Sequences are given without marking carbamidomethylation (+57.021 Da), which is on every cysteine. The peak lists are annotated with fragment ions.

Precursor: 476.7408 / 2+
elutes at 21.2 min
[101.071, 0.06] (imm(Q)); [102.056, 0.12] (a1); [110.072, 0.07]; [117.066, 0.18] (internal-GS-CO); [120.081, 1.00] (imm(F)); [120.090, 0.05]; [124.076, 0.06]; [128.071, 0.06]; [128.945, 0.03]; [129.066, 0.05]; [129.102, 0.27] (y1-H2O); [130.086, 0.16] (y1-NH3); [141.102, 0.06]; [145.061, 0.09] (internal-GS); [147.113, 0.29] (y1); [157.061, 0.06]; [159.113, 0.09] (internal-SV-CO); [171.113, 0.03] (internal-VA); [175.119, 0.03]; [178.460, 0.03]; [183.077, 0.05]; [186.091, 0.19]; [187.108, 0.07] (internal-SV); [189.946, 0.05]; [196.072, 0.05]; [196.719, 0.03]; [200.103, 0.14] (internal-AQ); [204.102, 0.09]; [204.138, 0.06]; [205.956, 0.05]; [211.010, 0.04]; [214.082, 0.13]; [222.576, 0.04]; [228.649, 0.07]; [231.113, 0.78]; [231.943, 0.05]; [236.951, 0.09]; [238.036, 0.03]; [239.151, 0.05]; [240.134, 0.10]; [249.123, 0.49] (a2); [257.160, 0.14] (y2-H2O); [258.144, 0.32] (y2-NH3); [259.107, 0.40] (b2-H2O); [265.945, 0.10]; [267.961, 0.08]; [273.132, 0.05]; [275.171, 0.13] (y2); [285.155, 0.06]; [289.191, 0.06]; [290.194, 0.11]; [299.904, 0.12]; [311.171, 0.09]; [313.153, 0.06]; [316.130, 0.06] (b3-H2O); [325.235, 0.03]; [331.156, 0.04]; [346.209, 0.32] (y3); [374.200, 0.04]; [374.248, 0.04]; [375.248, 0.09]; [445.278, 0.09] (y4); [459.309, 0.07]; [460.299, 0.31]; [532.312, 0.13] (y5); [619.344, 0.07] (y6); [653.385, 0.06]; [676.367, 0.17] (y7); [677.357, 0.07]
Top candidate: EFGSSVAQK, firm, 99%
Mods: none | Precursor mass error: +0.9 ppm | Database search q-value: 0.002 | Protein match: GEO08256p1 (CT27394, Q9W306) | Taxon: Drosophila melanogaster | Observed mass: 951.467 Da | Order not fixed by the main ion series: E1-F2

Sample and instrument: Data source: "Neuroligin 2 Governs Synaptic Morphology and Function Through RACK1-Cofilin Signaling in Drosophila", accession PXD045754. The sample was taken from Drosophila melanogaster. Sample conditions: extract: affinity pull-down. The digestion used trypsin. Instrument used: Q Exactive. Fragmentation used: HCD.